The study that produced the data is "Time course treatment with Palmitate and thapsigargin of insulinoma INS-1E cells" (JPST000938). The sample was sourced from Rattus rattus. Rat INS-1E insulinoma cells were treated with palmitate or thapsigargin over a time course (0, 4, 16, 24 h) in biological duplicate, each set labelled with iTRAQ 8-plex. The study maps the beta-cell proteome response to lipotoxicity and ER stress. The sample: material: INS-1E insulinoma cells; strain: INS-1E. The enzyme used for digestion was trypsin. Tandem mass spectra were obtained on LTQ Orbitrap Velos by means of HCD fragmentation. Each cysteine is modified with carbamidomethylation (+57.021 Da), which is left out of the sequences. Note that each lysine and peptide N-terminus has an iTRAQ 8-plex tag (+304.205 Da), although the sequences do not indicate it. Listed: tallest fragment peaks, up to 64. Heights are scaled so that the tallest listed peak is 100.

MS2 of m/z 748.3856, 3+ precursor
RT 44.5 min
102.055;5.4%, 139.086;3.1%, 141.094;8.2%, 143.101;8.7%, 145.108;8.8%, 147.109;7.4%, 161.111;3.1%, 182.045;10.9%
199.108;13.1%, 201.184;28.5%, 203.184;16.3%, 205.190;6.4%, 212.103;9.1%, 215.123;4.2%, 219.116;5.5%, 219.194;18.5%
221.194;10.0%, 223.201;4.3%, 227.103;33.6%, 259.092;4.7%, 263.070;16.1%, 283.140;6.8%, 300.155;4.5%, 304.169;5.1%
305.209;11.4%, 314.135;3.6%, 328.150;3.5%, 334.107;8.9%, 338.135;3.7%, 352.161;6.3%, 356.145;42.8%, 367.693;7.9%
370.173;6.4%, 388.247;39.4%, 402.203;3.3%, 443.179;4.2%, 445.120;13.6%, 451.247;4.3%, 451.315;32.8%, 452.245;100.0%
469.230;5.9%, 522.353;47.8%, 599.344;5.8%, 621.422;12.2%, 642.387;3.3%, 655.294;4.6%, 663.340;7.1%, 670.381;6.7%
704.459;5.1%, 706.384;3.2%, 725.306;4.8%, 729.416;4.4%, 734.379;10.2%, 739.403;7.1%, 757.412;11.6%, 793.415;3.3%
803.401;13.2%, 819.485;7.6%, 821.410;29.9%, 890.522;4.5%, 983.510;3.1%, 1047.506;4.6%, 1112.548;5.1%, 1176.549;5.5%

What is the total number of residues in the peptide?
The peptide has 15 residues.

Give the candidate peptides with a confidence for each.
{"M[Oxidation]PNASPEELADM[Oxidation]VAK": "almost certain, 99%"}

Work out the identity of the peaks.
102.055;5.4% imm(E), 139.086;3.1% none, 141.094;8.2% none, 143.101;8.7% none, 145.108;8.8% none, 147.109;7.4% none, 161.111;3.1% none, 182.045;10.9% none
199.108;13.1% none, 201.184;28.5% none, 203.184;16.3% none, 205.190;6.4% none, 212.103;9.1% none, 215.123;4.2% none, 219.116;5.5% none, 219.194;18.5% none
221.194;10.0% none, 223.201;4.3% none, 227.103;33.6% none, 259.092;4.7% none, 263.070;16.1% none, 283.140;6.8% internal-PNA, 300.155;4.5% internal-LAD, 304.169;5.1% none
305.209;11.4% tag ion, 314.135;3.6% internal-SPE, 328.150;3.5% none, 334.107;8.9% internal-ADM[Oxidation], 338.135;3.7% internal-PEE-H2O, 352.161;6.3% none, 356.145;42.8% internal-PEE, 367.693;7.9% none
370.173;6.4% internal-PNAS, 388.247;39.4% none, 402.203;3.3% none, 443.179;4.2% internal-SPEE, 445.120;13.6% none, 451.247;4.3% none, 451.315;32.8% y1+, 452.245;100.0% b1+
469.230;5.9% internal-PEEL, 522.353;47.8% y2+, 599.344;5.8% b3-CH4SO+, 621.422;12.2% y3+, 642.387;3.3% none, 655.294;4.6% internal-PEELAD, 663.340;7.1% b3+, 670.381;6.7% b4-CH4SO+
704.459;5.1% y4-CH4SO+, 706.384;3.2% a4+, 725.306;4.8% none, 729.416;4.4% none, 734.379;10.2% b4+, 739.403;7.1% none, 757.412;11.6% b5-CH4SO+, 793.415;3.3% a5+
803.401;13.2% b5-H2O+, 819.485;7.6% y5-CH4SO+, 821.410;29.9% b5+, 890.522;4.5% y6-CH4SO+, 983.510;3.1% b7-CH4SO+, 1047.506;4.6% b7+, 1112.548;5.1% b8-CH4SO+, 1176.549;5.5% b8+

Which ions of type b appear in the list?
b1, b3, b4, b5, b7 and b8.